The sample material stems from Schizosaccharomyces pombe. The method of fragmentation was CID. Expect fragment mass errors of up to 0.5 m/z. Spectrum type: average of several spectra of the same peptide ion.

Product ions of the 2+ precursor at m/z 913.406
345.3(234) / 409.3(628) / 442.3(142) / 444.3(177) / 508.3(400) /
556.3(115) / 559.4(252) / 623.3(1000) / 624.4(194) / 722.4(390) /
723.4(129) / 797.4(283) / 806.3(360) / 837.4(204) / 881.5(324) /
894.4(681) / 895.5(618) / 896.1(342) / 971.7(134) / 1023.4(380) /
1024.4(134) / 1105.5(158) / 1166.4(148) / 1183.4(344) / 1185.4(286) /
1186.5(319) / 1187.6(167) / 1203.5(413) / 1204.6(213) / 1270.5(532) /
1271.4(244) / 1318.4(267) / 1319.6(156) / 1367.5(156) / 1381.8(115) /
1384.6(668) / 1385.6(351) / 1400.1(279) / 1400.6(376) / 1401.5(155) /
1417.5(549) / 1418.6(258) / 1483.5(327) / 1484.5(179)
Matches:
1. ITQVNSC(cam)EGDVDVSM(ox)R: 99%
Mods: carbamidomethylation on C7 and oxidation on M15 | Chemical formula: C71H120N22O30S2 | Source protein: Uncharacterized protein C1711.08 (SPBC1711.08, Q9P782) | Protein positions: 44-59 | Organism: Schizosaccharomyces pombe
Explained peaks: {"y5+": 623.3, "y8+": 894.4, "y12+": 1384.6, "y3+": 409.3, "b13+": 1417.5, "y11+": 1270.5, "b11+": 1203.5, "y4+": 508.3, "y6+": 722.4, "y9+": 1023.4, "b13-NH3+": 1400.6, "y14++": 806.3, "y12+ iso1": 1385.6, "y10+": 1183.4, "y13+": 1483.5, "b11-H2O+": 1185.4, "y14-H2O++": 797.4, "b12+": 1318.4, "b13+ iso1": 1418.6, "y11+ iso1": 1271.4, "b11+ iso1": 1204.6, "y7+": 837.4, "y5+ iso1": 624.4, "y13+ iso1": 1484.5, "b12+ iso1": 1319.6, "y12-NH3+": 1367.5, "b13-NH3+ iso1": 1401.5, "y10-NH3+": 1166.4, "b4+": 442.3, "y9+ iso1": 1024.4, "y6+ iso1": 723.4, "b5+": 556.3}